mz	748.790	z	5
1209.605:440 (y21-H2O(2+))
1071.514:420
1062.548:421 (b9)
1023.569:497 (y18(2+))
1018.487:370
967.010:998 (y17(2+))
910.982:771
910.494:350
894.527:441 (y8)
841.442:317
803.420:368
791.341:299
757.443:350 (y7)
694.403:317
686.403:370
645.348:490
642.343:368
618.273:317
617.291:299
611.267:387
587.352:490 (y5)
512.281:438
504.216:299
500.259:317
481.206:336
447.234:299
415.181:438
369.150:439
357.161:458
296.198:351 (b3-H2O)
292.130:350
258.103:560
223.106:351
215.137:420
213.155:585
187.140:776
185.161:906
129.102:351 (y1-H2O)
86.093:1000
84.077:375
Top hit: VITLSYQEQELQDFLLSQMSQHQVHAVQQLAK (uncertain)

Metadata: Sampled organism(s): Homo sapiens. Sample details: material: induced pluripotent stem cells; strain: 32R1-P32. Digestion was done with trypsin. Note that the instrument was TripleTOF 5600.